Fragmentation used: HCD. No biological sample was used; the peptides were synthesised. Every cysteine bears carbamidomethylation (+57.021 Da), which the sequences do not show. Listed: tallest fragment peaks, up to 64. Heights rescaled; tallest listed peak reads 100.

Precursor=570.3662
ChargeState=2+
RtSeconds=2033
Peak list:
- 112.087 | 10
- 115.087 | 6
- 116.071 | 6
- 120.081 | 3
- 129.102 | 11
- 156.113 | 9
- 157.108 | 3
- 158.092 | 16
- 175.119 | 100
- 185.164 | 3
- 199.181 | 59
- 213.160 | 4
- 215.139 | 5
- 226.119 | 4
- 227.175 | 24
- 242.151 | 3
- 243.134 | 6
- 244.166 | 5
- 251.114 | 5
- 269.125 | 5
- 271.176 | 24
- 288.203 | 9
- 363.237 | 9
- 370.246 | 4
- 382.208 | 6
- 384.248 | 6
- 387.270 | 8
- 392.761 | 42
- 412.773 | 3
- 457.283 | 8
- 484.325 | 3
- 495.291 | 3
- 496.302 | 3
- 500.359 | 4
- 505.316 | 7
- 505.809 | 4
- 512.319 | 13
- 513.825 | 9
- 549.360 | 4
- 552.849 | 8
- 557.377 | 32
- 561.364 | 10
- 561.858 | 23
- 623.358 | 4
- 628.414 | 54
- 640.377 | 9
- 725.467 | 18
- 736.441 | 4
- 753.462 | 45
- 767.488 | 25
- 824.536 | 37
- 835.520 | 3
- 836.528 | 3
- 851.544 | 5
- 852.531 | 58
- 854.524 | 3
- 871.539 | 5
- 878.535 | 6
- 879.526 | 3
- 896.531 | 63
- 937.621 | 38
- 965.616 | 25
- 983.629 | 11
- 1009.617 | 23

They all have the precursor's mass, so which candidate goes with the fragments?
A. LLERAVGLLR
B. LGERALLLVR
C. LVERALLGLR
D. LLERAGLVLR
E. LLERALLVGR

Answer: D
A count of matched b and y ions gives 11 for A, 7 for B, 6 for C, 15 for D and 9 for E.

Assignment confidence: 99%
Fragment annotation: 112.087 = immonium R-NH3, 157.108 = y1-H2O, 158.092 = y1-NH3, 175.119 = y1, 185.164 = internal LV-CO, 199.181 = a2, 213.160 = internal LV, 215.139 = internal LE-CO, 227.175 = b2, 242.151 = internal AGL, 243.134 = internal LE, 271.176 = y2-NH3, 288.203 = y2, 370.246 = y3-NH3, 384.248 = y7-NH3 2+, 387.270 = y3, 392.761 = y7 2+, 457.283 = y8 2+, 484.325 = a4, 495.291 = b4-NH3, 500.359 = y4, 505.316 = y9-NH3 2+, 512.319 = b4, 513.825 = y9 2+, 557.377 = y5, 561.364 = parent-H2O 2+, 561.858 = parent-NH3 2+, 628.414 = y6, 640.377 = b6, 725.467 = a7, 736.441 = b7-NH3, 753.462 = b7, 767.488 = y7-NH3, 824.536 = a8, 852.531 = b8, 896.531 = y8-NH3, 937.621 = a9, 965.616 = b9, 1009.617 = y9-NH3